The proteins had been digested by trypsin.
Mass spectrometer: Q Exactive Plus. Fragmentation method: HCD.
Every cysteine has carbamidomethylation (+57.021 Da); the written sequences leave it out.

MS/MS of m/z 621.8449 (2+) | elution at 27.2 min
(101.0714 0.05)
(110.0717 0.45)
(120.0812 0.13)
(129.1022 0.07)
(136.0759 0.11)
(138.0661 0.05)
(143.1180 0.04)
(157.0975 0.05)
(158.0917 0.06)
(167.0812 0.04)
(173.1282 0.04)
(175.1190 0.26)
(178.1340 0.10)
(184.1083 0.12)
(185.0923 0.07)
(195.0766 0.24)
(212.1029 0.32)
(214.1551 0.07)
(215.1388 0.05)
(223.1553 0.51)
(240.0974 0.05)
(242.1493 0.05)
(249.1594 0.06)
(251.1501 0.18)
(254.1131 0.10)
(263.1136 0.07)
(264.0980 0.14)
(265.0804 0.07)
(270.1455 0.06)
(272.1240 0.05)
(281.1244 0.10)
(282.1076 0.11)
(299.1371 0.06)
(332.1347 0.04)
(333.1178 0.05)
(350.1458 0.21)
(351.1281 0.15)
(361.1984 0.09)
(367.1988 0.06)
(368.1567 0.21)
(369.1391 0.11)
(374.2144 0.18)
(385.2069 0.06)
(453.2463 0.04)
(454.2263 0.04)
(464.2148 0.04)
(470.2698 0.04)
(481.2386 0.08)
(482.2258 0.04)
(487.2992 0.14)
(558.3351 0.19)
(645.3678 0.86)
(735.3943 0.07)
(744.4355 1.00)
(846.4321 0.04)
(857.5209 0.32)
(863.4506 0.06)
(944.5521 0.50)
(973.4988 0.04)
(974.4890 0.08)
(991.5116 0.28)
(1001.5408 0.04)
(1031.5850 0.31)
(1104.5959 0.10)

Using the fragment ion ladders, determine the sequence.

Given a precursor m/z of 621.8449 and a charge of 2+, the neutral mass equals 1241.675 Da.

From a start of water plus a proton (19.018), the y ions read from the C-terminal end:
y1 175.1190: +156.1012 = R
y? 374.2144: +199.0954 = a gap consistent with A + Q
y? 487.2992: +113.0848 = L/I
y? 558.3351: +71.0359 = A
y? 645.3678: +87.0327 = S
y? 744.4355: +99.0677 = V
y? 857.5209: +113.0854 = L/I
y? 944.5521: +87.0312 = S
y? 1031.5850: +87.0329 = S
Remainder from the last y ion to MH+: 211.10 = a gap consistent with N + P

The b series is read from the N-terminus and starts from a proton (1.007):
b2 212.1029: +211.0956 = a gap consistent with N + P
b3 299.1371: +87.0342 = S

Partial sequence: <gap 211.0956>SSLVSAL<gap 199.0954>R. Read L as L or I.

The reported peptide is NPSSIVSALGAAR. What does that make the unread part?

211.0956 Da is NP, whose residues add up to 211.096.
199.0954 Da is GAA, whose residues add up to 199.096.
Peptide mass: 1241.673 Da (calculated).

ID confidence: 0.99
Identified fragments: 744.44 y8+ | 645.37 y7+ | 944.55 y10+ | 212.10 b2+ | 857.52 y9+ | 1031.59 y11+ | 175.12 y1+ | 195.08 b2-NH3+ | 368.16 b4-H2O+ | 558.34 y6+ | 374.21 y4+ | 487.30 y5+ | 184.11 a2+ | 369.14 b4-NH3+ | 282.11 b3-NH3+ | 254.11 int. PSS-H2O | 281.12 b3-H2O+ | 481.24 b5-H2O+ | 185.09 int. PS | 299.14 b3+ | 385.21 int. PSSI | 158.09 y1-NH3+ | 272.12 int. PSS | 157.10 int. PS-CO | 242.15 int. ALG | 482.23 b5-NH3+ | 167.08 int. PS-H2O | 470.27 y5-NH3+